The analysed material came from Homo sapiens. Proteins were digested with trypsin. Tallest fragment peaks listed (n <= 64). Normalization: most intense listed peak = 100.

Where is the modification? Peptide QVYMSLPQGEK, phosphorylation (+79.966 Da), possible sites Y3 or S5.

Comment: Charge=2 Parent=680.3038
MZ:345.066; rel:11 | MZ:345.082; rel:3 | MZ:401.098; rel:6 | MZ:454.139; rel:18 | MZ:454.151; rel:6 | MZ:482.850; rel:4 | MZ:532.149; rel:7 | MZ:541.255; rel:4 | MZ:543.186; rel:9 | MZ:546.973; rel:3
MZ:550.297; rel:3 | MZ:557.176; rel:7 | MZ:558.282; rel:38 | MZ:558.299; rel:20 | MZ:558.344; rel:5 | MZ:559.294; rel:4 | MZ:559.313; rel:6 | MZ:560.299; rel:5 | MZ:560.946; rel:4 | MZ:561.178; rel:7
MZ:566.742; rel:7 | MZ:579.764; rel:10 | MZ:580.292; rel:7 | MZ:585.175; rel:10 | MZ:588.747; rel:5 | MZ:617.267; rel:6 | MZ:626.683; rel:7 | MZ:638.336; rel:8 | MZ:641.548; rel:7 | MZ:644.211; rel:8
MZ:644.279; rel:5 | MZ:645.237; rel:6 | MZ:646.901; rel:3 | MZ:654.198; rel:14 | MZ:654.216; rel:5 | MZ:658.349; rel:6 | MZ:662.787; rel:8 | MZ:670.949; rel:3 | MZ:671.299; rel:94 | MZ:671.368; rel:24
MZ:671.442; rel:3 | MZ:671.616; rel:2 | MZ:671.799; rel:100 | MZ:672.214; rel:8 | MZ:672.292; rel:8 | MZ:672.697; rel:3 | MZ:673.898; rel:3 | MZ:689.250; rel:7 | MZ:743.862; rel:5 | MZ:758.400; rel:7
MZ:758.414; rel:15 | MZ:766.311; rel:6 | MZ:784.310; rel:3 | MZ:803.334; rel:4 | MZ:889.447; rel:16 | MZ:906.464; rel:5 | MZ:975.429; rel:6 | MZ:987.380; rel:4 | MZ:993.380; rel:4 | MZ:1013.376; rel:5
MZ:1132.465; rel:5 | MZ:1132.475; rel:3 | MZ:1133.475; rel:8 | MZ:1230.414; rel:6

Y3 is the modified position, so the peptide reads QVY[+79.9663]MSLPQGEK. What is seen for y7 at 758.400 and y8 at 889.447 fits Y3 and does not fit S5.

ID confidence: 99%
Ions assigned:
b3-NH3	454.139
y5-NH3	541.255
y5	558.282
int VY[+79.9663]MS	561.178
y9(2+)	566.742
b4-NH3	585.175
prec-H2O(2+)	671.299
y6	671.368
prec-NH3(2+)	671.799
b5-NH3	672.214
b5	689.250
y7	758.400
b6-H2O	784.310
y8	889.447
y9	1132.475